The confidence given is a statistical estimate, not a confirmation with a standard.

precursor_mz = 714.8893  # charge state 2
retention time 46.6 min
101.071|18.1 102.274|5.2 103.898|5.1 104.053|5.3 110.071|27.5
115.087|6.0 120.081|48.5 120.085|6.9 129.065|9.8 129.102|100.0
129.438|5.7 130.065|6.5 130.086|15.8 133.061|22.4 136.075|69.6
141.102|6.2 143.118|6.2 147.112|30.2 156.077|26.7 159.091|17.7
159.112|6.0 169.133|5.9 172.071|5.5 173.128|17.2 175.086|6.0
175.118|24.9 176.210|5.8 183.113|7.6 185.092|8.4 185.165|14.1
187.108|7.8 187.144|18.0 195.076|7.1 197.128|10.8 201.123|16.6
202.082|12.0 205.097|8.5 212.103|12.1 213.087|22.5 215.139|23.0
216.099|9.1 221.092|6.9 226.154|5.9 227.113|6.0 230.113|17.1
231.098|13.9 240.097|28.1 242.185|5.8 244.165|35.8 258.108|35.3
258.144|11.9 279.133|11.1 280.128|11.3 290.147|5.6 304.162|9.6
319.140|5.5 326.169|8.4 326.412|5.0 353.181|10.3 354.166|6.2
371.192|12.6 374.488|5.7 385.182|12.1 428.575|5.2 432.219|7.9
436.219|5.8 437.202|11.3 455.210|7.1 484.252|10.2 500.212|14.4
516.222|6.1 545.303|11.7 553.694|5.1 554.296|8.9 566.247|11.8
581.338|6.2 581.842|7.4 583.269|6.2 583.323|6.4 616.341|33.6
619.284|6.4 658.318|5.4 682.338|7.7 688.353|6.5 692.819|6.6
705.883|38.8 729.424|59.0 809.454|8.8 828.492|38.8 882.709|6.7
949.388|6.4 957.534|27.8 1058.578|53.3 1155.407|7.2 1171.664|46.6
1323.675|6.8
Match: QEITEVIALQER, 0.99
Modifications: none
Calculated mass: 1427.7620 Da
Precursor error: +1.4 ppm
Matched intensity: 34%
Cleavages seen: 10 of 11
Protein: 5-methyltetrahydropteroyltriglutamate--homocysteine methyltransferase (metE, P9WK07)
Taxon: Mycobacterium tuberculosis
Peak identities:
m/z 101.071: a1
m/z 175.118: y1
m/z 230.113: a2
m/z 240.097: b2-H2O
m/z 258.108: b2
m/z 304.162: y2
m/z 353.181: b3-H2O
m/z 354.166: b3-NH3
m/z 371.192: b3
m/z 432.219: y3
m/z 455.210: b4-NH3
m/z 545.303: y4
m/z 583.269: b5-H2O
m/z 616.341: y5
m/z 682.338: b6-H2O
m/z 705.883: parent-H2O²⁺
m/z 729.424: y6
m/z 828.492: y7
m/z 957.534: y8
m/z 1058.578: y9
m/z 1171.664: y10

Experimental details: Species listed for the study: Homo sapiens and Mycobacterium tuberculosis H37Rv. Experimental condition: material: exhaled breath condensate; extract: total protein, trypsin digest. For digestion, trypsin was used. The mass spectrometer used for acquisition was Q Exactive HF-X.